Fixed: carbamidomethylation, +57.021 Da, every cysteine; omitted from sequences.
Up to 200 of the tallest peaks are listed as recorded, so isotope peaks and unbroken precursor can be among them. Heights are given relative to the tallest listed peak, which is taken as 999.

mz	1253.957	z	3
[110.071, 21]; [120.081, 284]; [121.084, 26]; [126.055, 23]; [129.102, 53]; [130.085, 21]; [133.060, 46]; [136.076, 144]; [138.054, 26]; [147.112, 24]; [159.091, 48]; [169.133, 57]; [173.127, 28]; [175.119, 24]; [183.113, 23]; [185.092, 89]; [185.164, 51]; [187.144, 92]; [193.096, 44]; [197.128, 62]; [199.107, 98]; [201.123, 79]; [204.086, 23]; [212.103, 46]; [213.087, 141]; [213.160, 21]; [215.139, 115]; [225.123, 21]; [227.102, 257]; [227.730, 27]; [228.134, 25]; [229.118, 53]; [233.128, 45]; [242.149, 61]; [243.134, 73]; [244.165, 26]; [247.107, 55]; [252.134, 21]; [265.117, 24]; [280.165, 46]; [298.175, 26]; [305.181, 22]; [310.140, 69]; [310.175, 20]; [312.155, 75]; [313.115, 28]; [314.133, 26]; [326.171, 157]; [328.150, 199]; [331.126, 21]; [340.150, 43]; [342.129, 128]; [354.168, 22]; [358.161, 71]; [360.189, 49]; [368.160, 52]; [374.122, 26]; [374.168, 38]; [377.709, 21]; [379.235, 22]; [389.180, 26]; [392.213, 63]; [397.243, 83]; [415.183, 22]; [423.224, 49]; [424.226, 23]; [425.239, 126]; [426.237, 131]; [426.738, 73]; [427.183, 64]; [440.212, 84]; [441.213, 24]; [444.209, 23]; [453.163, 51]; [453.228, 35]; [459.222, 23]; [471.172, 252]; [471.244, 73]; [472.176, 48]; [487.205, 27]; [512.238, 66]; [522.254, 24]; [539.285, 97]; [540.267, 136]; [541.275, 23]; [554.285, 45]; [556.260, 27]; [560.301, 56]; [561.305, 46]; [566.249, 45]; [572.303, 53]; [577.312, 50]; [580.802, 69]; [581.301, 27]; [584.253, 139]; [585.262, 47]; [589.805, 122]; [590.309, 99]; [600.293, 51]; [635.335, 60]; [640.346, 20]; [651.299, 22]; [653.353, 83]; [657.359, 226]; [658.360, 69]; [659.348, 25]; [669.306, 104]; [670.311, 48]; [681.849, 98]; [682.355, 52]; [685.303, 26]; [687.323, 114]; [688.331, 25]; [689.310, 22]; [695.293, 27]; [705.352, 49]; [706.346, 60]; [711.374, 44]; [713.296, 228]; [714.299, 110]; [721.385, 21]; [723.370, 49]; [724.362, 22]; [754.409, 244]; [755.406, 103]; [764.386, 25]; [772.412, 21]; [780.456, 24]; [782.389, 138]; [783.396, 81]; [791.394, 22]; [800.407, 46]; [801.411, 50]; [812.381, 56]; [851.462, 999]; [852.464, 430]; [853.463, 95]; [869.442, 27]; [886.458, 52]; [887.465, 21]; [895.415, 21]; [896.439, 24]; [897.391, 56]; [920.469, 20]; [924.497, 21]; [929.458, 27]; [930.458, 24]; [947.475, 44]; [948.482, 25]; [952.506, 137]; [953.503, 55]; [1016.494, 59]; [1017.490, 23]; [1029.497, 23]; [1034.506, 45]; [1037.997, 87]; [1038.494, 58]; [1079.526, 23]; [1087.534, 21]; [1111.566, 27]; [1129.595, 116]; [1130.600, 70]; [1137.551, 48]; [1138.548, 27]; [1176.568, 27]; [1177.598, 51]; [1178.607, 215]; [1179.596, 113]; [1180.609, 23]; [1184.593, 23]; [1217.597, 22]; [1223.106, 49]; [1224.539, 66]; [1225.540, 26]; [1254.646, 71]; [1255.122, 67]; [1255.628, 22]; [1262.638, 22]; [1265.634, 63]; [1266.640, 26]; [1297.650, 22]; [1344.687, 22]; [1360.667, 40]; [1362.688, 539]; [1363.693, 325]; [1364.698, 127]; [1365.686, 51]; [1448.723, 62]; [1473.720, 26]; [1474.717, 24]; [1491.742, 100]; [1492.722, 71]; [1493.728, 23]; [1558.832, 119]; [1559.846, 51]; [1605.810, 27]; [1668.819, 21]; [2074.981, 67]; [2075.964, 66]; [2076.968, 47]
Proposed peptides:
#1 EIDLESIFSLNPDLVPDEEIEPSPETPPPPASSAK: 0.99
Modifications: none
Bonds covered: 23 of 34
Protein match: Kinesin-like protein KIF2A (KIF2A, O00139)
Residues: 53-87
Species: Homo sapiens
Measured neutral mass: 3758.849 Da
Peak identities:
  147.112 y1
  305.181 y3
  392.213 y4
  560.301 y6
  657.359 y7
  754.409 y8
  377.709 y8^2
  851.462 y9
  426.237 y9^2
  952.506 y10
  1178.607 y12
  589.805 y12^2
  1265.634 y13
  1362.688 y14
  681.849 y14^2
  1491.742 y15
  2074.981 y20
  1037.997 y20^2
  1087.534 y21^2
  243.134 b2
  358.161 b3
  471.244 b4
  600.293 b5
  687.323 b6
  800.407 b7
  947.475 b8
  1034.506 b9
  1473.720 b13
  129.102 y1-H2O
  130.085 y1-NH3
  201.123 y2-NH3
  580.802 y12-H2O^2
  1344.687 y14-H2O
  1029.497 y20-NH3^2
  225.123 b2-H2O
  340.150 b3-H2O
  453.228 b4-H2O
  669.306 b6-H2O
  782.389 b7-H2O
  929.458 b8-H2O
  1016.494 b9-H2O
  1129.595 b10-H2O
  1668.819 b15-NH3
  215.139 a2
  772.412 a7
  169.133 internal VP-CO
  185.092 internal PS
  185.164 internal LV-CO
  197.128 internal VP
  199.107 internal TP
  212.103 internal NP
  213.087 internal PD
  213.160 internal LV
  227.102 internal EP
  228.134 internal LN
  229.118 internal ID
  310.140 internal PET-H2O
  312.155 internal VPD
  314.133 internal EPS
  326.171 internal PDL
  328.150 internal PET
  342.129 internal PDE
  374.122 internal DEE
  415.183 internal SPET
  425.239 internal PDLV
  440.212 internal LNPD
  471.172 internal PDEE
  487.205 internal DEEI
  512.238 internal PSPET
  522.254 internal PETPP
  584.253 internal PDEEI
  713.296 internal PDEEIE
  120.081 immonium F
  121.084 immonium F+i
  426.738 y9^2+i
  441.213 internal LNPD+i
  472.176 internal PDEE+i
  581.301 y12-H2O^2+i
  590.309 y12^2+i
  658.360 y7+i
  670.311 b6-H2O+i
  682.355 y14^2+i
  688.331 b6+i
  714.299 internal PDEEIE+i
  755.406 y8+i
  783.396 b7-H2O+i
  852.464 y9+i
  853.463 y9+2i
  930.458 b8-H2O+i
  948.482 b8+i
  953.503 y10+i
  1017.490 b9-H2O+i
  1038.494 y20^2+i
  1130.600 b10-H2O+i
  1266.640 y13+i
  1363.693 y14+i
  1364.698 y14+2i
  1474.717 b13+i

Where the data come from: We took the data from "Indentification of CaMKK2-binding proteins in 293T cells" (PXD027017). This sample is of Homo sapiens origin. Sample conditions: strain: HEK293T; material: cells; genotype: overexpression of Flag-CaMKK2; treatment: pull-down with bait Flag-CaMKK2; extract: anti-Flag immunoprecipitate. Cleaved with trypsin. Fragmentation was carried out by HCD, with Q Exactive as the instrument.